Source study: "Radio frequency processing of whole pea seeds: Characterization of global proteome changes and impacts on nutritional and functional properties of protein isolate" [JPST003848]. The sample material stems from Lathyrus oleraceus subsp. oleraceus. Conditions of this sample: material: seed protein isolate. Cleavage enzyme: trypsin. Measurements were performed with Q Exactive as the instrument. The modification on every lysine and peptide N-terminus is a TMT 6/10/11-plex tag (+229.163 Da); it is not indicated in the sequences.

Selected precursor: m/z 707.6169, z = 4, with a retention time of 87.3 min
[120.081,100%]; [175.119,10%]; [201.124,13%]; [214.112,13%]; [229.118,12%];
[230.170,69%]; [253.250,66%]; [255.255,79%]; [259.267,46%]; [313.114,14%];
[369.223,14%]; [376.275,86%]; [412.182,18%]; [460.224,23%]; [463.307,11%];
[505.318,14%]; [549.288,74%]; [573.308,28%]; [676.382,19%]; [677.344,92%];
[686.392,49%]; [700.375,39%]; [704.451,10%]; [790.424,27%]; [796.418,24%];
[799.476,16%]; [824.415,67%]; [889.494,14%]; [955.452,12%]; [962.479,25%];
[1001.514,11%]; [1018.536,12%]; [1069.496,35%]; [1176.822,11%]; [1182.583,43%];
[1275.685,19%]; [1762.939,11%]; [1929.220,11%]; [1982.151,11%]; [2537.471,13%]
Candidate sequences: {"GFDQFMNLVVDNTVEVNGNEK": 0.99}
PTMs: only the fixed ones; Chemical formula: C118[13C]8H197N29[15N]2O40S; Intensity explained: 57%; Cleavages seen: 12 of 20; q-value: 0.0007; Measured neutral mass: 2826.438 Da
Identified fragments: 376.275: y1+ | 505.318: y2+ | 676.382: y4+ | 790.424: y5+ | 889.494: y6+ | 1018.536: y7+ | 549.288: b3+ | 677.344: b4+ | 824.415: b5+ | 955.452: b6+ | 1069.496: b7+ | 1182.583: b8+ | 1001.514: y7-NH3+ | 796.418: a5+ | 201.124: int. TV | 229.118: int. VE | 120.081: imm F | 230.170: tag ion